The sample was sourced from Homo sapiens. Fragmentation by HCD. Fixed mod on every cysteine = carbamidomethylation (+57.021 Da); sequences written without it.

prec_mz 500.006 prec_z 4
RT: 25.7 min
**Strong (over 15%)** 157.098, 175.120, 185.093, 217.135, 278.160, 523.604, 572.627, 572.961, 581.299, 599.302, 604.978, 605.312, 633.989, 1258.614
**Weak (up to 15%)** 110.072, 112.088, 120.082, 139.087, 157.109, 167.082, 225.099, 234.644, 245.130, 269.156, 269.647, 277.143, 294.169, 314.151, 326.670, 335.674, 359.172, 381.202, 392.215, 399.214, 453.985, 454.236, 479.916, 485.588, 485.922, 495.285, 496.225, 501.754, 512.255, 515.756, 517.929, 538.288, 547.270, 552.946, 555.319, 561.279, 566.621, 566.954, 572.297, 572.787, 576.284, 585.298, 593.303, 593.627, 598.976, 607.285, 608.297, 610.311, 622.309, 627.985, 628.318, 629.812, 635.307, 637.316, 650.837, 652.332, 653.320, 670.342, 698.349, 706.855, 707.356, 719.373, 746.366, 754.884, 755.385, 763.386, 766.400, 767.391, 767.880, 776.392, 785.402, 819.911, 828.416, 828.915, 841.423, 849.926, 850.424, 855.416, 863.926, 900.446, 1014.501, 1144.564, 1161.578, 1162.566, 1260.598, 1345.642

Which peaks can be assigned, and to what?
* 110.07 = immonium H
* 112.09 = immonium R-17
* 120.08 = immonium F
* 157.10 = a2
* 157.11 = y1-18
* 167.08 = b2-18
* 175.12 = y1
* 185.09 = b2
* 217.14 = int PF-28
* 225.10 = int SH
* 234.64 = y3(2+)
* 245.13 = int PF
* 269.16 = y4-18(2+)
* 269.65 = y4-17(2+)
* 278.16 = y4(2+)
* 294.17 = int HR
* 326.67 = y5-18(2+)
* 335.67 = y5(2+)
* 359.17 = int PFN
* 381.20 = int SHR
* 392.22 = y6(2+)
* 453.99 = y15(4+)
* 454.24 = y15(4+) M+1
* 485.59 = y12(3+)
* 485.92 = y12(3+) M+1
* 496.23 = int DSHR
* 523.60 = y13(3+)
* 538.29 = y4-17
* 555.32 = y4
* 572.30 = y10-18(2+)
* 572.63 = y14(3+)
* 572.79 = y10-17(2+)
* 572.96 = y14(3+) M+1
* 581.30 = y10(2+)
* 604.98 = y15(3+)
* 605.31 = y15(3+) M+1
* 607.29 = int PGSHLD
* 608.30 = b16(3+)
* 633.99 = y16(3+)
* 650.84 = y11-17(2+)
* 652.33 = y5-18
* 653.32 = y5-17
* 670.34 = y5
* 719.37 = y12-17(2+)
* 766.40 = y6-17
* 776.39 = y13-17(2+)
* 849.93 = y14-17(2+)
* 850.42 = y14-17(2+) M+1
* 1144.56 = y10-17

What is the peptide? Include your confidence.
PSPFNHRPGSHLDSHRR
Estimated confidence: 99%